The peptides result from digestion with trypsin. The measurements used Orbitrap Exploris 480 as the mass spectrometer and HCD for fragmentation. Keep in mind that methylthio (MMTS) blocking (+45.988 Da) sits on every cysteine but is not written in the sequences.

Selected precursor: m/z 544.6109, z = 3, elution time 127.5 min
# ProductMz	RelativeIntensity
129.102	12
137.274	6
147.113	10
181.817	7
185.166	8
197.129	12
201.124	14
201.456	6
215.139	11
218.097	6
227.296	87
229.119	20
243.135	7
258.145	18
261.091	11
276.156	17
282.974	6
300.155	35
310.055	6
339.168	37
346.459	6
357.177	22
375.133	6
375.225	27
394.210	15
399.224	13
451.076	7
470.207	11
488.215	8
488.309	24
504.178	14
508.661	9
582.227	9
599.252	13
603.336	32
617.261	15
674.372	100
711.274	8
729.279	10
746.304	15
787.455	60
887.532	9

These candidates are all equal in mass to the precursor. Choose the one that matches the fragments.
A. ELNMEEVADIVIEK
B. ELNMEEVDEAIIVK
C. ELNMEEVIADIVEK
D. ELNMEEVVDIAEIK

C
b and y ions with a match: 9 for A, 7 for B, 12 for C and 7 for D.

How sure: very high, 99%
Labelled peaks: 674.372 is y6; 787.455 is y7; 339.168 is b3-H2O; 300.155 is internal IAD; 603.336 is y5; 375.225 is y3; 488.309 is y4; 357.177 is b3; 229.119 is internal EV; 258.145 is y2-H2O; 276.156 is y2; 746.304 is b6; 617.261 is b5; 201.124 is internal EV-CO; 504.178 is internal NMEE; 599.252 is b5-H2O; 399.224 is internal VIAD; 129.102 is y1-H2O; 261.091 is internal ME; 470.207 is b4-H2O; 215.139 is a2; 729.279 is b6-NH3; 147.113 is y1; 488.215 is b4; 243.135 is b2; 375.133 is internal NME